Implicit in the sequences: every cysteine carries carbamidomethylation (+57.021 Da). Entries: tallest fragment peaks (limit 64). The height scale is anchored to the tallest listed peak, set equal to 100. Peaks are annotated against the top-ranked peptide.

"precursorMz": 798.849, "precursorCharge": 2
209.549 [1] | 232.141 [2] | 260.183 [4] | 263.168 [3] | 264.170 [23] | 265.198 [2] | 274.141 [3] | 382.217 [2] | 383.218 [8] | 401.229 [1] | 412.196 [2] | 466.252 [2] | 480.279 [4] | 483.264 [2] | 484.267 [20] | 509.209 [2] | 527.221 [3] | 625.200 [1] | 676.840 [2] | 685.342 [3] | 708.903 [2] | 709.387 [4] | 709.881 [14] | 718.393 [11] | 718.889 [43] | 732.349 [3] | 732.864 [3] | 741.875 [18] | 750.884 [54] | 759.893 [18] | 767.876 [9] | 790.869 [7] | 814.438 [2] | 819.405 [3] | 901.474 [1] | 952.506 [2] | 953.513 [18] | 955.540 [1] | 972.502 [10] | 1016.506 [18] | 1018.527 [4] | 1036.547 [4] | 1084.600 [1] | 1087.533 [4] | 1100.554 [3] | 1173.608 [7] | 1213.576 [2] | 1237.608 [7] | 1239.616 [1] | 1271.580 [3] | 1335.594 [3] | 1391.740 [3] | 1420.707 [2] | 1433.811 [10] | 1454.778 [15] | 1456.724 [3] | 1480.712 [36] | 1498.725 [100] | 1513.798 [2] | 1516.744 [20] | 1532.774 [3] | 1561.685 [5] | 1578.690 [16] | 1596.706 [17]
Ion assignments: y2 +GR 232.141; y7 814.438; y8 +S 901.474; y9 +A 972.502; y10 +D 1087.533; b5 625.200; y12-H3PO4 1213.576; y13-H3PO4^2 685.342; b4-H3PO4 412.196; b5-H3PO4 527.221; prec 1596.706
Putative IDs:
1. ERGS[Phospho]DASGQLFHGR, probability 90%
Modified residues: phosphorylation on S4; Elemental formula: C62H98N23O25P; Monoisotopic mass: 1595.6842 Da; Matched intensity: 8%; Backbone bonds with an ion: 5 of 13; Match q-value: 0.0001; Species: Homo sapiens; Order not fixed by the main ion series: E1-S4, G8-H12, G13-R14

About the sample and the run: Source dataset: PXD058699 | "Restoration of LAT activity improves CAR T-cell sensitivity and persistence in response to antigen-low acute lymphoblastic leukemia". Sample from Homo sapiens. Protein cleavage by trypsin. Data acquired on Q Exactive HF-X. Processing: isotope clusters collapsed and converted to charge 1; other peaks left as measured.